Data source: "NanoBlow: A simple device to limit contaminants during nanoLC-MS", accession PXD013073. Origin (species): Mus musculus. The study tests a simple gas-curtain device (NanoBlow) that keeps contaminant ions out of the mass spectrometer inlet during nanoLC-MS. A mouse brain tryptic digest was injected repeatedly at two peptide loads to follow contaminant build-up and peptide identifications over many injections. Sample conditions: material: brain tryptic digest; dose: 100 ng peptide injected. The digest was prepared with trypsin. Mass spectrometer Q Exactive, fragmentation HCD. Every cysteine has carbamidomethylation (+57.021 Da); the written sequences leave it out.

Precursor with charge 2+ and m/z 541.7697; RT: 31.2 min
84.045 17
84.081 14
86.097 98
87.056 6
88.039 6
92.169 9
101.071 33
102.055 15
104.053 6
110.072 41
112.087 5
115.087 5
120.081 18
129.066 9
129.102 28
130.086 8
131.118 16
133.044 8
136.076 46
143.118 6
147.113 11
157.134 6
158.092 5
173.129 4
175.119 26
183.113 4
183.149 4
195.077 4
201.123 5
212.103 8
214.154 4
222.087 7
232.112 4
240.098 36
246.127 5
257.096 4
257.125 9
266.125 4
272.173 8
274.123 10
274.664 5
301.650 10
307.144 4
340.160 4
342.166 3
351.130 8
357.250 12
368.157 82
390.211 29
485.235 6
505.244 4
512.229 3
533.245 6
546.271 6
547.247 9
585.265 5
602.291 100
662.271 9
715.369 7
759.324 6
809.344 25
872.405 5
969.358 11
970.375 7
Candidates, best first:
#1 (-17.03)-QQQLPDGTGR, near certain, 99%
PTMs: cyclisation to pyroglutamate on the N-terminus; Formula: C44H71N15O17; Theoretical neutral mass: 1081.5152 Da; Cleavages seen: 5 of 9; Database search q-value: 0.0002; Protein: Spectrin beta chain (Sptbn2, Q68FG2); Organism: Mus musculus
Fragment ions: 175.119 -> y1 +R, 390.211 -> y4 +GTG, 602.291 -> y6 +PD, 301.650 -> y6²⁺, 715.369 -> y7 +L, 240.098 -> b2 +(-17.03)-QQ, 368.157 -> b3 +Q, 158.092 -> y1-NH3, 585.265 -> y6-NH3, 222.087 -> b2-H2O, 351.130 -> b3-NH3, 84.045 -> a1, 212.103 -> a2, 340.160 -> a3, 257.125 -> internal QQ, 86.097 -> Imm-L/I, 88.039 -> Imm-D, 101.071 -> Imm-Q, 112.087 -> Imm-R-NH3